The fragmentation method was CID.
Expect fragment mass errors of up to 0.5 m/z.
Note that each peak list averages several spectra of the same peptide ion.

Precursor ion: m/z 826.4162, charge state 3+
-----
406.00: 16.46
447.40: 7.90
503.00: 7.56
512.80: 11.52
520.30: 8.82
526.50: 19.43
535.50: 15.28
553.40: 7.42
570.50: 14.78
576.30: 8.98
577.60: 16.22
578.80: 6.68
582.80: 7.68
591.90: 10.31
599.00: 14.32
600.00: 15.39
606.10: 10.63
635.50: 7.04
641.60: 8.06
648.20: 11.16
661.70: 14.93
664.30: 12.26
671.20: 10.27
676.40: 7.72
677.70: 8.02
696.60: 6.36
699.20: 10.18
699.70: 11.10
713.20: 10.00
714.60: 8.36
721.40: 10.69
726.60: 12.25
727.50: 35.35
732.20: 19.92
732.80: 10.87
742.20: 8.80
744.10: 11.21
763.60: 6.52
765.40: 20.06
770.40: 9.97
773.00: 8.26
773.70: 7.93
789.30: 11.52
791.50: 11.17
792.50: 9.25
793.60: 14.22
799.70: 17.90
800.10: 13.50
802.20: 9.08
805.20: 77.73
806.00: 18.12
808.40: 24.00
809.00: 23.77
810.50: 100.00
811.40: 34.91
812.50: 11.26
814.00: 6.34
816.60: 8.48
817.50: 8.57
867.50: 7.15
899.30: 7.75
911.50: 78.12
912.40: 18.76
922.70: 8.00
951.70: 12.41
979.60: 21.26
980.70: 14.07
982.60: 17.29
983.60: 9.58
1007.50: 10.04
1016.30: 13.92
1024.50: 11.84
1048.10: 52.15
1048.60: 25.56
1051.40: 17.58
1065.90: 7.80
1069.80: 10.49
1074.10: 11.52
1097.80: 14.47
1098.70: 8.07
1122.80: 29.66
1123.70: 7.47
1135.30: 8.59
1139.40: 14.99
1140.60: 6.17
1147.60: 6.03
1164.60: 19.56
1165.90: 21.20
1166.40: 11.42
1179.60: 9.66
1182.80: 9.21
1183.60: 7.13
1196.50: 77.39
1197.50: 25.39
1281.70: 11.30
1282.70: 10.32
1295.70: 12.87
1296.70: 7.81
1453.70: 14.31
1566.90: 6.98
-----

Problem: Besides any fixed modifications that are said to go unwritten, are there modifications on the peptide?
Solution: Affirmative: oxidation on M7.

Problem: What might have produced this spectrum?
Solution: IAVVHDM[Oxidation]AESIVGDITPHENVSK
Estimated confidence: confident, 99%

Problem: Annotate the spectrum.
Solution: 406.00 y7 2+ | 447.40 y4 | 520.30 b5 | 535.50 b10 2+ | 570.50 y10 2+ | 576.30 y5 | 582.80 b11-H2O 2+ | 591.90 b11 2+ | 599.00 y11 2+ | 635.50 b6 | 641.60 b12 2+ | 727.50 b14 2+ | 810.50 y7 | 811.40 y7 13C | 911.50 y8 | 912.40 y8 13C | 951.70 b18 2+ | 979.60 y18 2+ | 982.60 b9 | 983.60 b9 13C | 1016.30 b19 2+ | 1024.50 y9 | 1048.10 y19 2+ | 1097.80 y20 2+ | 1122.80 b21 2+ | 1166.40 b22 2+ | 1182.80 y22 2+ or b11 | 1196.50 y11 | 1197.50 y11 13C | 1281.70 b12 | 1282.70 b12 13C | 1295.70 y12 | 1296.70 y12 13C | 1453.70 b14 | 1566.90 b15

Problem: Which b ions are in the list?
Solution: b5, b6, b9, b10, b11, b12, b14, b15, b18, b19, b21 and b22.

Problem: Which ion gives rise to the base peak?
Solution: The ion y7 gives the peak at m/z 810.50; it corresponds to the last 7 residues (PHENVSK), charge 1+.